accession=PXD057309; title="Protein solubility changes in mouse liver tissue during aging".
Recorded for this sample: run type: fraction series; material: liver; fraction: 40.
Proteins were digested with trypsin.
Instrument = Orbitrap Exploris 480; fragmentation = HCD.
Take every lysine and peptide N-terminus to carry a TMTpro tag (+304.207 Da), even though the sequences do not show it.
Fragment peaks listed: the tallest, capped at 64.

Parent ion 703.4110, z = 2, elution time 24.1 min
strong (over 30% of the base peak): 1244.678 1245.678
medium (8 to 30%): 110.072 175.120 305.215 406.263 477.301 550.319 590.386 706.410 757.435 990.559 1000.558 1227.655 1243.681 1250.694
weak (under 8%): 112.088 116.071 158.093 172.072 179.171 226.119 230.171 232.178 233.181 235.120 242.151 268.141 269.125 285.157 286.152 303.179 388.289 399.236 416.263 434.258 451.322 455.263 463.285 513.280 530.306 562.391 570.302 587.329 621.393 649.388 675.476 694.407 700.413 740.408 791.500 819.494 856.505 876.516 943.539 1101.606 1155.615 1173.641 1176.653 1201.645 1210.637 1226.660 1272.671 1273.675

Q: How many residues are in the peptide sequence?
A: Length: 11 residues.

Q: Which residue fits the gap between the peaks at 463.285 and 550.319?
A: Delta = 87.034; match: serine (S) (residue mass 87.032).

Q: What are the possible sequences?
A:
1) TGSVGIGNLQR (near certain)

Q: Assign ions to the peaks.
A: y1 175.120, y2 303.179, y3 416.263, y4 530.306, y5 587.329, y6 700.413, y7 757.435, y8 856.505, y9 943.539, y10 1000.558, b1 406.263, b2 463.285, b3 550.319, b4 649.388, b5 706.410, b6 819.494, b7 876.516, b8 990.559, y1-NH3 158.093, y2-NH3 286.152, y3-NH3 399.236, y4-NH3 513.280, y5-NH3 570.302, y7-NH3 740.408, a4 621.393, a6 791.500, p-H2O++ 694.407, int(IGN) 285.157, imm(R-NH3) 112.088, tag ion 305.215

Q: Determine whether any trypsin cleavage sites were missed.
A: It has none.